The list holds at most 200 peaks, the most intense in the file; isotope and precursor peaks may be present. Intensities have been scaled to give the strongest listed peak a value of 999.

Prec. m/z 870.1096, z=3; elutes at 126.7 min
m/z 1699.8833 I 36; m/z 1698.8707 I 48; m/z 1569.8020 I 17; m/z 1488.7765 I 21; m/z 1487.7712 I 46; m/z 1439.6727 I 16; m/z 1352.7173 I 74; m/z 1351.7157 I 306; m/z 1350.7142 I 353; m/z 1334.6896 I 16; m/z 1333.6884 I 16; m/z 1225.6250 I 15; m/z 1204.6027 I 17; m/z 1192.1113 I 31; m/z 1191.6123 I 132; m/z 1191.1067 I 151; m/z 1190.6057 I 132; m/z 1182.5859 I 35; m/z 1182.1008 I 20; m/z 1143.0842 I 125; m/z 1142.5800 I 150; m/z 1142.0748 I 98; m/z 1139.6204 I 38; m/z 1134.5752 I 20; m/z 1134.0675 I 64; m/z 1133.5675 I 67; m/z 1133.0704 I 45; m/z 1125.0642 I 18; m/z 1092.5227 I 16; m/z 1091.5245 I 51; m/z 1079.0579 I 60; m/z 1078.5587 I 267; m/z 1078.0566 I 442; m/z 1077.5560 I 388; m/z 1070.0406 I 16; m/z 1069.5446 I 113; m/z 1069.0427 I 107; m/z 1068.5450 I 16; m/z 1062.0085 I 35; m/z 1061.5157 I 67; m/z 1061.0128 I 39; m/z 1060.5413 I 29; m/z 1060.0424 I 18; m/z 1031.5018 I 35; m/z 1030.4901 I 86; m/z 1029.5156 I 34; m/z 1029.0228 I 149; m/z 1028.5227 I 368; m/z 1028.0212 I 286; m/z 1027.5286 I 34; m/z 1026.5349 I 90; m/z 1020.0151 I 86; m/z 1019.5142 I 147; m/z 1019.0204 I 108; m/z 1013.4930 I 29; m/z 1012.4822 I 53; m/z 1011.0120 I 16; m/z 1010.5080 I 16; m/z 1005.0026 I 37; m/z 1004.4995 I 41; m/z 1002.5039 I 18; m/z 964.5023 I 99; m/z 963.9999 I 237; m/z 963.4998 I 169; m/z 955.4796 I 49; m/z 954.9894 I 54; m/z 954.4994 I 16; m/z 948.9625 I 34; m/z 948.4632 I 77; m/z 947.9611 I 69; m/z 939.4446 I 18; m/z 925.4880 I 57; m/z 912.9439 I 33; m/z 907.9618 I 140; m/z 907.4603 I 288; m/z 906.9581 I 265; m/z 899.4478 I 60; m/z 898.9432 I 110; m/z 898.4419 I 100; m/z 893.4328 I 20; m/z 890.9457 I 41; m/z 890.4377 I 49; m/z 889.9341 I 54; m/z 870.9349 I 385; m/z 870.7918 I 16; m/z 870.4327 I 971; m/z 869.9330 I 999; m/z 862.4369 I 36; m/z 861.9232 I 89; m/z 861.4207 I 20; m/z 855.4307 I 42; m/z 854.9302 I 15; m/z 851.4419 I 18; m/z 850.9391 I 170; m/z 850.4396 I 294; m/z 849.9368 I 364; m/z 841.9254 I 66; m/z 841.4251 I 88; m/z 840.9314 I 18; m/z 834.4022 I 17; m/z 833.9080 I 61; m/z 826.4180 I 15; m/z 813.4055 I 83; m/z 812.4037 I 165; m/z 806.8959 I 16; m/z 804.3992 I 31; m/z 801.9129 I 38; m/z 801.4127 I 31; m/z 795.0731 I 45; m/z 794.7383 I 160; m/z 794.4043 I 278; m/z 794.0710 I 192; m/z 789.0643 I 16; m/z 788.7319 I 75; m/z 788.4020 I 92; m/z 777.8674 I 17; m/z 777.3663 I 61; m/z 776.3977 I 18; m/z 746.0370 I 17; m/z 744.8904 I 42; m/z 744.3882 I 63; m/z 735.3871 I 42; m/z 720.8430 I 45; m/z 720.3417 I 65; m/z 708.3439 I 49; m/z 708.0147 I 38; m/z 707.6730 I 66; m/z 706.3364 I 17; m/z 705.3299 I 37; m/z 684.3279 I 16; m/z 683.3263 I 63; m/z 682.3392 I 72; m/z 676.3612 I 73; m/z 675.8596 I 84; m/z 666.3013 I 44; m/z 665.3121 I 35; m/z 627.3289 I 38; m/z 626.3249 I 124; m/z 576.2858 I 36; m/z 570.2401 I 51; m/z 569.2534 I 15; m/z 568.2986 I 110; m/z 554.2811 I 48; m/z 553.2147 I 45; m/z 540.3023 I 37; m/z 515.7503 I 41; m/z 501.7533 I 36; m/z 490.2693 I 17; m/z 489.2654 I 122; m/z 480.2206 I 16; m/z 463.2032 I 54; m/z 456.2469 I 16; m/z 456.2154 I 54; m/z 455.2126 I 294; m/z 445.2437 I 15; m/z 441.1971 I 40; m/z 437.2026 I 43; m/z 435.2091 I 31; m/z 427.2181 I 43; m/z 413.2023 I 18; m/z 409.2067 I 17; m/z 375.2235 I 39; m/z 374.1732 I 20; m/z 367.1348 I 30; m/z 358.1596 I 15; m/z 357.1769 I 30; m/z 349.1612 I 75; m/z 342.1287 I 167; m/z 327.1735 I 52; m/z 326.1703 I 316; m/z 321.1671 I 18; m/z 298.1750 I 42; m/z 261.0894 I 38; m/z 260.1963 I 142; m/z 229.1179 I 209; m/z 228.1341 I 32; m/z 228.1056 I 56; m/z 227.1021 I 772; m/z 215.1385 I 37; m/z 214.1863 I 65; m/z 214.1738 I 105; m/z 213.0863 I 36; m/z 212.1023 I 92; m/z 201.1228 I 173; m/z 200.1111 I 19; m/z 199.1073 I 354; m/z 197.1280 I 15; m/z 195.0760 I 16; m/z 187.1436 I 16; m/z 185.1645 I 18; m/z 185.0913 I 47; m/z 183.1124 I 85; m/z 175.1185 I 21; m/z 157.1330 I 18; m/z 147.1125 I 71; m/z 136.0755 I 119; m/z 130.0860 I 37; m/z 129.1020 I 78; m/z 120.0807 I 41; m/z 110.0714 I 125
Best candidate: no confident match
Neutral mass: 2607.307 Da

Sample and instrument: Sample conditions: organism: microbial mat metagenome (Epsilon- and Gammaproteobacteria); material: filamentous microbial biofilm; setting: shallow-water marine gas vent, about 3 m depth; extract: total protein, Laemmli buffer and urea, in-gel trypsin digest; method: label-free nanoLC-MS/MS, C18, Q Exactive HF, data-dependent acquisition. The digest was prepared with trypsin.